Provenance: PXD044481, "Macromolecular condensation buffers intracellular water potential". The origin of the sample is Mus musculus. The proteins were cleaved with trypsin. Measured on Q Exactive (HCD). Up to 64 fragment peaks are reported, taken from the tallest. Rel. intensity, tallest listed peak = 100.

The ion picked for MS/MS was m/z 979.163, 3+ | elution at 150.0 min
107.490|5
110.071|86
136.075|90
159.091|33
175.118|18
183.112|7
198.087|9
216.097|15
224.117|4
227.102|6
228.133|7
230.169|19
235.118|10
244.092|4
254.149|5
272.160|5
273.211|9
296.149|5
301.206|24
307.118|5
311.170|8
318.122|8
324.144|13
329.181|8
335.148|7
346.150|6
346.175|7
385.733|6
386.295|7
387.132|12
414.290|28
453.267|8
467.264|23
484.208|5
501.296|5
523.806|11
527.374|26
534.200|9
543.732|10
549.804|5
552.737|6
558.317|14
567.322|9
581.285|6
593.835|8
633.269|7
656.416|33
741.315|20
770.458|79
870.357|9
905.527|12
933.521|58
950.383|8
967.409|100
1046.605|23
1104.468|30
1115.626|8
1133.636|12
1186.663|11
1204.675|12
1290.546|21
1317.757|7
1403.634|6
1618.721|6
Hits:
  [TMT6plex]-AILENYISALNTLWHPEC[Carbamidomethyl]FVC[Carbamidomethyl]R [near certain]
Molecular formula: C130[13C]4H204N33[15N]O36S2; Calculated monoisotopic mass: 2934.4723 Da; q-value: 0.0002; Source protein: Paxillin (Pxn, Q8VI36); Position in protein: 482-503; Organism: Mus musculus; Neutral mass: 2934.467 Da
Fragment ions: y7 = 967.409 | Y immonium = 136.075 | H immonium = 110.071 | b5 = 770.458 | b6 = 933.521 | W immonium = 159.091 | b4 = 656.416 | y8 = 1104.468 | b2 = 414.290 | b3 = 527.374 | b1 = 301.206 | b7 = 1046.605 | y9 = 1290.546 | y5 = 741.315 | cleaved tag = 230.169 | y1 = 175.118 | int. NT = 216.097 | int. WH = 324.144 | a6 = 905.527 | int. PEC[Carbamidomethyl] = 387.132 | b9 = 1204.675 | b8 = 1133.636 | b9-H2O = 1186.663 | y8-H2O²⁺ = 543.732 | int. HP = 235.118 | int. PEC[Carbamidomethyl]F = 534.200 | int. NT-H2O = 198.087 | y6 = 870.357 | a1 = 273.211 | y2-NH3 = 318.122 | int. LNT-H2O = 311.170 | b8-H2O = 1115.626 | y7-NH3 = 950.383 | int. LNT = 329.181 | b10 = 1317.757 | int. LN = 228.133 | y2 = 335.148 | a2 = 386.295 | int. PEC[Carbamidomethyl]FV = 633.269 | int. PE = 227.102 | y8²⁺ = 552.737 | y4 = 581.285 | y10 = 1403.634 | y12 = 1618.721 | int. WH-CO = 296.149 | int. ISA-H2O = 254.149 | y7²⁺ = 484.208 | int. ISA = 272.160 | int. EN = 244.092